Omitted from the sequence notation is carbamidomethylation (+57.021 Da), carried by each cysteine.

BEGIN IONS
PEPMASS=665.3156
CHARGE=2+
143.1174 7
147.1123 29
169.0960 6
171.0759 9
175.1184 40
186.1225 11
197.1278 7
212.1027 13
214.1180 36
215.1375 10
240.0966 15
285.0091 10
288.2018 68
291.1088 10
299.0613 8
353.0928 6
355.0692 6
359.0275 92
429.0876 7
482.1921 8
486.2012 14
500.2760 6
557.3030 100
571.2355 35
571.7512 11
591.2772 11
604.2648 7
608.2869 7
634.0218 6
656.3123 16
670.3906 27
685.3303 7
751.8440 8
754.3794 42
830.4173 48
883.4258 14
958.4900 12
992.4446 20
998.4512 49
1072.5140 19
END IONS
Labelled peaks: 175.1184: y(1); 288.2018: y(2); 500.2760: y(4); 557.3030: y(5); 670.3906: y(6); 830.4173: y(7); 958.4900: y(8); 1072.5140: y(9); 240.0966: b(2)-H2O; 482.1921: b(4)-H2O; 656.3123: precursor-H2O++
Putative peptide: EQNQCLGPDIR
Assignment confidence: high, 99%
Modified residues: only the fixed ones
Formula: C53H88N18O20S
Calculated mass: 1328.6143 Da
Precursor mass error: +1.8 ppm
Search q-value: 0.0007
From protein: Protein NDNF (NDNF, Q8TB73)
Species: Homo sapiens
Measured neutral mass: 1328.617 Da

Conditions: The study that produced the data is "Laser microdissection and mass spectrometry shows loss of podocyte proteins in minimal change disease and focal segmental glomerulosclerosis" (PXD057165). Species sampled: Homo sapiens. Recorded for this sample: material: kidney glomeruli (laser-microdissected, FFPE biopsy); clinical group: membranous nephropathy. The digest was prepared with trypsin. For these measurements the instrument was Q Exactive.